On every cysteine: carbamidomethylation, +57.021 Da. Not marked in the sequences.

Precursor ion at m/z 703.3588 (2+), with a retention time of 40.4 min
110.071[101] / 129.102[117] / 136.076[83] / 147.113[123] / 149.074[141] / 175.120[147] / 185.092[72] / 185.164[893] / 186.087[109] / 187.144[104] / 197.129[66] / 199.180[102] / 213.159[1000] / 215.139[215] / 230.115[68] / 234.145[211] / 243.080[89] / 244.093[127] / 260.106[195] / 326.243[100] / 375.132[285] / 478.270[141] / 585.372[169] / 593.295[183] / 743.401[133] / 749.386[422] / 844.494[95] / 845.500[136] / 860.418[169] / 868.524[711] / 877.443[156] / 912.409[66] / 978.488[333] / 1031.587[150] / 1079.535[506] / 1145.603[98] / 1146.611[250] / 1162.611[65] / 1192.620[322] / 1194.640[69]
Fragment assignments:
y(1): 175.120
y(5): 585.372
y(8): 868.524
y(9): 1031.587
y(10): 1146.611
b(2): 260.106
b(3): 375.132
b(2)-NH3: 243.080
immonium Y: 136.076
Hits: {"MQDYPSVPTLVR": 0.90}
Molecular formula: C62H100N16O19S
Calculated mass: 1404.7071 Da
Mass error: -2.9 ppm
Share of listed intensity explained: 24%
Bond coverage: 5 of 11
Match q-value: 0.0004
Measured neutral mass: 1404.703 Da
Order not fixed by the main ion series: M1-Q2, P5-V7, P8-V11

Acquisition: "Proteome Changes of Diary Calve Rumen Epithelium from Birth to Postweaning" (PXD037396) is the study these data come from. This one is from Bos taurus. The enzyme used for digestion was trypsin. The instrument in this experiment was Q Exactive HF; ions were fragmented by HCD.